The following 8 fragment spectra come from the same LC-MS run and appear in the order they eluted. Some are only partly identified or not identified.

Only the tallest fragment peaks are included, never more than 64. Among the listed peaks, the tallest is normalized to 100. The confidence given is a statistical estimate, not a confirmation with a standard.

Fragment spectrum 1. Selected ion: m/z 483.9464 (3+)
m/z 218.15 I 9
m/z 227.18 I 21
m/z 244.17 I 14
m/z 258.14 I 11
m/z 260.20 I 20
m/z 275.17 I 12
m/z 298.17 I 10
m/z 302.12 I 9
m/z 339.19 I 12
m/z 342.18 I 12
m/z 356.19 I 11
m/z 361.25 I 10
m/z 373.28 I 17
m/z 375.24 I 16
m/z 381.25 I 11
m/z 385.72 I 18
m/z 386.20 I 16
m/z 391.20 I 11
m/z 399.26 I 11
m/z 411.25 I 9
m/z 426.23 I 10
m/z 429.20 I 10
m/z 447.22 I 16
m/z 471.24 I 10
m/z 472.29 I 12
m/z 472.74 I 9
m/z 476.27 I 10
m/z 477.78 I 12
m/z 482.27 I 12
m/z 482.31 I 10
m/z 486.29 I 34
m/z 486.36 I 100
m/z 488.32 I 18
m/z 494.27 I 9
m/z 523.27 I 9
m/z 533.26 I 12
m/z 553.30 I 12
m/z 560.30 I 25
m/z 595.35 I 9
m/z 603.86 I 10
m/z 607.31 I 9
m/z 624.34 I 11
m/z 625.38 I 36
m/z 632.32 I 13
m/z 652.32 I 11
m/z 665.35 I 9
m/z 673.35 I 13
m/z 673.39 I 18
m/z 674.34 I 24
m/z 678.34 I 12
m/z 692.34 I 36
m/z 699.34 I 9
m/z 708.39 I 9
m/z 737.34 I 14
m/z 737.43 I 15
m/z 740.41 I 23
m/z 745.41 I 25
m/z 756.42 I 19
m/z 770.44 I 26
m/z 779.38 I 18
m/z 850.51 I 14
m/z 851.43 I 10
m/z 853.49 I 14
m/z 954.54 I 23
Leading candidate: GKNPVTLDHLSLR - 0.99
Molecular formula: C63H108N20O19; Calculated monoisotopic mass: 1448.8100 Da; Precursor error: +5.1 ppm; Cleavages seen: 6 of 12; Stretches of unproven order: G1-V5, S11-R13
Interpreted peaks: 625.38 y5; 954.54 y8; 740.41 y6; 488.32 y4; 375.24 y3; 853.49 y7; 477.78 y8(2+); 624.34 y11-NH3(2+)

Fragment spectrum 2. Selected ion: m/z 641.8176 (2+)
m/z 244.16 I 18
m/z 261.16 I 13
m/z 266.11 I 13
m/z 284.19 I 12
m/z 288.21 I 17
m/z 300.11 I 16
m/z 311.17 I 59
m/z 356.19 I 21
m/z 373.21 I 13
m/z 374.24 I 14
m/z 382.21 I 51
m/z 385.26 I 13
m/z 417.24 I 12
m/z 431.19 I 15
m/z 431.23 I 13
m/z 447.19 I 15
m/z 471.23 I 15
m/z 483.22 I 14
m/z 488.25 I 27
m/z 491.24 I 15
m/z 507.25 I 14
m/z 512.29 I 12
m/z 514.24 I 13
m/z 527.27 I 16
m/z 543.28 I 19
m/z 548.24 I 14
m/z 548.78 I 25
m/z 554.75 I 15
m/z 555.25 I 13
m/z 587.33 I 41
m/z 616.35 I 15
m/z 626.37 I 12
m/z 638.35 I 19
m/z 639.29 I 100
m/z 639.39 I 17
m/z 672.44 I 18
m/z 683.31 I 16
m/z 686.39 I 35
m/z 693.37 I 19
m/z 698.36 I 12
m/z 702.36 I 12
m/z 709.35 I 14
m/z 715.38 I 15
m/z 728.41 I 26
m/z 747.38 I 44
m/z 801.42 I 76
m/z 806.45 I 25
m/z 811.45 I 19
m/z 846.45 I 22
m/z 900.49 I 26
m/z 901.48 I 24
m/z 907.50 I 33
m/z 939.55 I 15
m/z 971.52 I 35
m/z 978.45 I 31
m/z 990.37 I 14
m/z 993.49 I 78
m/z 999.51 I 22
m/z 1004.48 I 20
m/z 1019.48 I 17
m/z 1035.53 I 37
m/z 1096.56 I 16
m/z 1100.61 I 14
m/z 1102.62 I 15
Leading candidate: AAFM[Oxidation]VMNQLGGK - 0.90
Molecular formula: C55H91N15O16S2; Calculated monoisotopic mass: 1281.6210 Da; Precursor error: -0.2 ppm; Cleavages seen: 6 of 11; Stretches of unproven order: A1-F3, N7-Q8, G10-K12
Interpreted peaks: 993.49 y9; 747.38 y7; 846.45 y8; 1004.48 b9-H2O; 616.35 y6; 374.24 y4; 261.16 y3

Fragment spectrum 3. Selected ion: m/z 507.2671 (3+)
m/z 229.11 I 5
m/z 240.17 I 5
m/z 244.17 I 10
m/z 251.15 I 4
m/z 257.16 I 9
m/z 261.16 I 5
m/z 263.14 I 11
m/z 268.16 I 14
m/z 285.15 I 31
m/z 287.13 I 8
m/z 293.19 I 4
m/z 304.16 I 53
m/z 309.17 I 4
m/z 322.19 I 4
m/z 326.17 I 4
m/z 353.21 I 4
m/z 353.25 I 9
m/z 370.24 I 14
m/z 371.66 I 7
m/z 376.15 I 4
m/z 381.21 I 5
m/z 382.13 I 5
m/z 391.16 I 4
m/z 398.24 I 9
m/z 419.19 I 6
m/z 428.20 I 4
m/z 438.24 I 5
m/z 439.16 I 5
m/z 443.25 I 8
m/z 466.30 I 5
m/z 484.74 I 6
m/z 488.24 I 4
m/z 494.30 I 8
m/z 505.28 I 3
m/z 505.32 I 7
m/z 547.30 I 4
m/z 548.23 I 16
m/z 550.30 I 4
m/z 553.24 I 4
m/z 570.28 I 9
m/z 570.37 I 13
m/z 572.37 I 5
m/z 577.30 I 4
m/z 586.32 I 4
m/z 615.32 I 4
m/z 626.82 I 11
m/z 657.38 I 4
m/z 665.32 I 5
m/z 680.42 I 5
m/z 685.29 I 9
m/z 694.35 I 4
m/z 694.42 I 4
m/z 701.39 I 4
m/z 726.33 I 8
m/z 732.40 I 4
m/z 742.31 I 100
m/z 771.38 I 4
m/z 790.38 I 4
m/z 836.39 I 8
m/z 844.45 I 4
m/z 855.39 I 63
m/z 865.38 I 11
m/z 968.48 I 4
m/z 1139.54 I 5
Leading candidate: GPLLGNIIGHEDER - 0.99
Molecular formula: C65H106N20O22; Calculated monoisotopic mass: 1518.7791 Da; Precursor error: +0.3 ppm; Cleavages seen: 9 of 13; Stretches of unproven order: G1-L3, G5-N6, E13-R14
Interpreted peaks: 742.31 y6; 855.39 y7; 304.16 y2; 285.15 int(LGN); 548.23 y4; 268.16 b3; 626.82 y11(2+); 570.28 y10(2+); 685.29 y5; 287.13 y2-NH3; 371.66 y6(2+); 419.19 y3; 484.74 y8(2+); 240.17 a3; 439.16 int(GHED); 1139.54 y10; 428.20 y7(2+); 968.48 y8

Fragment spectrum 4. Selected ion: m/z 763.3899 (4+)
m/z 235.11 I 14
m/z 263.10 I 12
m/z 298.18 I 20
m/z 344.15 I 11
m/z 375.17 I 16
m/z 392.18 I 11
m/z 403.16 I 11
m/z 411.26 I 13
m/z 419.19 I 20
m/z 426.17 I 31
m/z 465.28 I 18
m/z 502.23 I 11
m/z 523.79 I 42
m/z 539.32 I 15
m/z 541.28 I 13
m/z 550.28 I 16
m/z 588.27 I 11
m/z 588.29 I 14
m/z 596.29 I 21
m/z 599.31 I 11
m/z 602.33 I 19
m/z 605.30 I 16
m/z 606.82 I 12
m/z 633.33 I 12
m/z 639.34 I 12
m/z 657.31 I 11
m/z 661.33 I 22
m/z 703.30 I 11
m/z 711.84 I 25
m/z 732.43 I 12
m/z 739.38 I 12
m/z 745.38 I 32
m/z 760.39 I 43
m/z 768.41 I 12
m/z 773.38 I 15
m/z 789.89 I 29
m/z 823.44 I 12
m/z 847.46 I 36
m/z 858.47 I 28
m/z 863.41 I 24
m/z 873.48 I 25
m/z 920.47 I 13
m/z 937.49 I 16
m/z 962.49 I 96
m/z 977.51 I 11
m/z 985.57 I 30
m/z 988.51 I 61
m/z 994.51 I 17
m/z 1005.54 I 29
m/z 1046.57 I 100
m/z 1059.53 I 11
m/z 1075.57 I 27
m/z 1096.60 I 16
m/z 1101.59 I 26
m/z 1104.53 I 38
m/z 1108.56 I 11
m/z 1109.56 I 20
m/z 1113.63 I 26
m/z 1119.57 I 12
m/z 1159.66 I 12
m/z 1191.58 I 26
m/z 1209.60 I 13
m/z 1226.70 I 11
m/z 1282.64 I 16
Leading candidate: HPTHLVTPSEILM[Oxidation]GVSSAEASITTEDRR - 0.90
Molecular formula: C128H212N38O46S; Calculated monoisotopic mass: 3049.5139 Da; Precursor error: +5.4 ppm; Cleavages seen: 7 of 27; Stretches of unproven order: H1-E10, G14-V15, S16-A18, E19-A20, S21-R28
Interpreted peaks: 789.89 y15(2+); 711.84 y13(2+); 863.41 y16(2+); 550.28 b10(2+); 937.49 b18(2+); 541.28 b10-H2O(2+); 768.41 b7-H2O; 606.82 b11(2+); 977.51 y8

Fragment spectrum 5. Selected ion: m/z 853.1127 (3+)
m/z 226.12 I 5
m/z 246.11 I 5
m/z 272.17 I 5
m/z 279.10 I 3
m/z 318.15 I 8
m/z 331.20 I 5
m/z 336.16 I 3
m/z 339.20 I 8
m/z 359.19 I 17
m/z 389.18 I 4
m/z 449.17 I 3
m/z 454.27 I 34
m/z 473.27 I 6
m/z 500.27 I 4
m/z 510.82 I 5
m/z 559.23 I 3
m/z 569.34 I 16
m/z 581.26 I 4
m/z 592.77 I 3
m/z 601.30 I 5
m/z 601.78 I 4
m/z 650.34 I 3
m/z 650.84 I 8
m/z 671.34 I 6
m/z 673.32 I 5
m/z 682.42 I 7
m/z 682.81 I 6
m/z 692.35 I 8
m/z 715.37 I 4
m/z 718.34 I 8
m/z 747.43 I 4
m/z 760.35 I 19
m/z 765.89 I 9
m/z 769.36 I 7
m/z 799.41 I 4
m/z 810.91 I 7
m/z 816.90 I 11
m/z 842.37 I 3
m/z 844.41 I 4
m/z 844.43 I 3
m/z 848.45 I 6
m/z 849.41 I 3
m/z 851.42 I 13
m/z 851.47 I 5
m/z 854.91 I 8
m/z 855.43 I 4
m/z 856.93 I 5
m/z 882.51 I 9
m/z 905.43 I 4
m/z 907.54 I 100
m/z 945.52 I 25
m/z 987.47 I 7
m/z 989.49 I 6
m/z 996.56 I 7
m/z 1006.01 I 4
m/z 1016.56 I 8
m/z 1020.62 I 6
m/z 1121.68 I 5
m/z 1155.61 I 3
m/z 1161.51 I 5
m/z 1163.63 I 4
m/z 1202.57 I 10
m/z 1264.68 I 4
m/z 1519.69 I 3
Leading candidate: TSGLPSQTSGAGSAYATLPQLPLSPR - 0.90
Molecular formula: C111H181N31O38; Calculated monoisotopic mass: 2556.3184 Da; Precursor error: -0.8 ppm; Cleavages seen: 11 of 25; Stretches of unproven order: T1-G3, P5-Q7, T8-A11, G12-A14, Y15-A16, P19-Q20, P22-S24, P25-R26
Interpreted peaks: 907.54 y8; 454.27 y8(2+); 359.19 b4; 569.34 y5; 1202.57 b14; 318.15 int(YAT-H2O); 339.20 int(LPQ); 682.42 y6; 987.47 b11; 1020.62 y9; 671.34 b7; 331.20 a4; 272.17 y2; 1121.68 y10; 246.11 b3; 510.82 y9(2+); 226.12 int(PQ); 336.16 int(YAT); 1519.69 b17-H2O

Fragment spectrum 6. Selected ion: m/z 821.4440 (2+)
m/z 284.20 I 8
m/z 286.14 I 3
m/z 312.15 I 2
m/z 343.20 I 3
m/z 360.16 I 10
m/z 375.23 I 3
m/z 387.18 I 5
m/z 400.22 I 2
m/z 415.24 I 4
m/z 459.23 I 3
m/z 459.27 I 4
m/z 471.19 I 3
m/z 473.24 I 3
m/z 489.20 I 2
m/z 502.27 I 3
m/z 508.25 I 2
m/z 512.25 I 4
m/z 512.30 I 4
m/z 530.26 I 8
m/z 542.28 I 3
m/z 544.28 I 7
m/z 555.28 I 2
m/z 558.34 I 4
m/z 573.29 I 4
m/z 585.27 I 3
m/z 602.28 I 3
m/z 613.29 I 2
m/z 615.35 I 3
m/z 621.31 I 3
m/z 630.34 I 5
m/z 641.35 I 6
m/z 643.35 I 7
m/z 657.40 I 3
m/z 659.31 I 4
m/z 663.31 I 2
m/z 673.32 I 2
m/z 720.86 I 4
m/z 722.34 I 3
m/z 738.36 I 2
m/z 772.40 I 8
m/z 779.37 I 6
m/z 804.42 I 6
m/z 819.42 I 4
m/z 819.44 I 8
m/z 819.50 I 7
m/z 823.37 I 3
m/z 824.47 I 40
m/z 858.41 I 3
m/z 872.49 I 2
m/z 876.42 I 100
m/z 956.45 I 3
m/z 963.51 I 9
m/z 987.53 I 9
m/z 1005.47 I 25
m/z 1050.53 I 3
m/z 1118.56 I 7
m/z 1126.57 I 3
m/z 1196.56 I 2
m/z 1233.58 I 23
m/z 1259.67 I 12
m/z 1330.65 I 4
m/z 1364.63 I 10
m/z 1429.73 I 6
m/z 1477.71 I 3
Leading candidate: IVVDDIDNTVVNLGR - 0.90
Molecular formula: C70H120N20O25; Calculated monoisotopic mass: 1640.8733 Da; Precursor error: +0.1 ppm; Cleavages seen: 8 of 14; Stretches of unproven order: I1-V2, N8-T9, N12-R15
Interpreted peaks: 987.53 y9; 1429.73 y13; 1330.65 y12; 558.34 y5; 459.27 y4; 542.28 b5; 657.40 y6; 872.49 y8

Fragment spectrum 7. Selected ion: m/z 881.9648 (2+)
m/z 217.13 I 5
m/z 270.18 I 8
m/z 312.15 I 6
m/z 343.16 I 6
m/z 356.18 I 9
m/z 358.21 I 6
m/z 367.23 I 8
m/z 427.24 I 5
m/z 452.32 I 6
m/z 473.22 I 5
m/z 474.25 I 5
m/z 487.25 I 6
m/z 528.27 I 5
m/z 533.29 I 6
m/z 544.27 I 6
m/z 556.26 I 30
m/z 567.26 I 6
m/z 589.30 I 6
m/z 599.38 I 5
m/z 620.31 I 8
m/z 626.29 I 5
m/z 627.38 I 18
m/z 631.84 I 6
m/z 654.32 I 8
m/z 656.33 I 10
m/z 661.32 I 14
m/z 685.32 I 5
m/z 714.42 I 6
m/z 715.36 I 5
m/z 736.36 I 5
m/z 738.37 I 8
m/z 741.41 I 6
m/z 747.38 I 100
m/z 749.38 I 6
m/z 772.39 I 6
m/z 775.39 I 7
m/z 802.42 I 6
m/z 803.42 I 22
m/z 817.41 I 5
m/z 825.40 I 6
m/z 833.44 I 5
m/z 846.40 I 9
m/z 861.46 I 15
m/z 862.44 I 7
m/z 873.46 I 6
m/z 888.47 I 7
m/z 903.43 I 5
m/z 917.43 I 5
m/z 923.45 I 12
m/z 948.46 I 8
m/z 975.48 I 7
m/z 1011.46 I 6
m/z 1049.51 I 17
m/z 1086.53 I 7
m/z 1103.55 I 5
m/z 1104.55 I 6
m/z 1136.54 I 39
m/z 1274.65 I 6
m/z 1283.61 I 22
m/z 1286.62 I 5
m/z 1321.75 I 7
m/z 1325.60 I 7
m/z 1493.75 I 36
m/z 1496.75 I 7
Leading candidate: GVLPLFSTDTDSLIER - 0.90
Molecular formula: C78H127N19O27; Calculated monoisotopic mass: 1761.9149 Da; Precursor error: +0.1 ppm; Cleavages seen: 7 of 15; Stretches of unproven order: G1-L3, T10-R16
Interpreted peaks: 747.38 y13(2+); 1136.54 y10; 1493.75 y13; 1283.61 y11; 627.38 b6; 1049.51 y9; 661.32 int(PLFSTD); 270.18 b3; 948.46 y8; 367.23 b4; 738.37 y13-H2O(2+); 714.42 b7; 358.21 int(PLF); 873.46 p-NH3(2+); 833.44 y7; 715.36 y6-NH3

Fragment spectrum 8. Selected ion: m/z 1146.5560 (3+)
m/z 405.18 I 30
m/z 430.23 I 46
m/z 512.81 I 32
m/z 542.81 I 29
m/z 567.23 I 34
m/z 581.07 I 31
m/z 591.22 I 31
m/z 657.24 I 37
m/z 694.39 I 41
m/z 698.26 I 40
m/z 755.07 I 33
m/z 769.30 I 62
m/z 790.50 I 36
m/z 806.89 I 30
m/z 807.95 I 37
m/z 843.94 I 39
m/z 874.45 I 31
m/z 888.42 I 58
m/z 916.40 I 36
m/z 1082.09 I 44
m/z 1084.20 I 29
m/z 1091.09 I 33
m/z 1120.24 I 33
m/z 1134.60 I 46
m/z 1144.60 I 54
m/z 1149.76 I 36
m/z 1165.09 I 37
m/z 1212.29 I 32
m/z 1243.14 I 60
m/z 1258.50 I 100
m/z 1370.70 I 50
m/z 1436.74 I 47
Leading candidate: VIVNTHAIEPQALVEFFGTLSSEWAMEC[Carbamidomethyl]MK - 0.60
Interpreted peaks: 1258.50 y10; 769.30 y6; 1370.70 b25(2+); 1082.09 b20-NH3(2+); 698.26 y5; 807.95 b15(2+); 567.23 y4

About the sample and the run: Organism of origin: Arabidopsis thaliana. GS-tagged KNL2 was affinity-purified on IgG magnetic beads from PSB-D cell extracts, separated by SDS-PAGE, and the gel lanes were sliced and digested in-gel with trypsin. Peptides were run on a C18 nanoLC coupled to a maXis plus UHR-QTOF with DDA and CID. Conditions of this sample: extract: IgG bead affinity purification, in-gel tryptic digest. Digestion: trypsin. Instrument used: maXis.